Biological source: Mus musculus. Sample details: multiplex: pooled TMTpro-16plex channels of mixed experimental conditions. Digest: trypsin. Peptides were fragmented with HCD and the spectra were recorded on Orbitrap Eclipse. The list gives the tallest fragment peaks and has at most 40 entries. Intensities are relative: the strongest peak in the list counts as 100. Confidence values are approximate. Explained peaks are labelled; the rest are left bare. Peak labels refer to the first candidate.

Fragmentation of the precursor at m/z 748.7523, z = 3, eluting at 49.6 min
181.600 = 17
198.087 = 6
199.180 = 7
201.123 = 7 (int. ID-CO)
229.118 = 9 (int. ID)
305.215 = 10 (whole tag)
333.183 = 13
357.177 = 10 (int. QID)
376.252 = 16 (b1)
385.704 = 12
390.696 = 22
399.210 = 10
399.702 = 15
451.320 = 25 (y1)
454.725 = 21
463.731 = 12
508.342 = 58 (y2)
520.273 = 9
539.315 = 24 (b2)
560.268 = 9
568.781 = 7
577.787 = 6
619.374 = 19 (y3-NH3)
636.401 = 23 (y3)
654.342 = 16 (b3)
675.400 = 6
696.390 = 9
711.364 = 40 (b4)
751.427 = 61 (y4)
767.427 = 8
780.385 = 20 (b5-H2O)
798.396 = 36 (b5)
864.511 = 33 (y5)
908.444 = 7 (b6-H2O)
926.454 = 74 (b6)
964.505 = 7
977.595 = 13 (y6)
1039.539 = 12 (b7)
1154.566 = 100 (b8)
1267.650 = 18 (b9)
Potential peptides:
- [+304.2071]-AYS[+27.9949]GSQIDILIDQGK[+304.2071] (confidence 0.90)
Calculated mass: 2243.2295 Da | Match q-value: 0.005 | Source protein: S-formylglutathione hydrolase (Esd, Q9R0P3) | Organism: Mus musculus | Observed mass: 2243.235 Da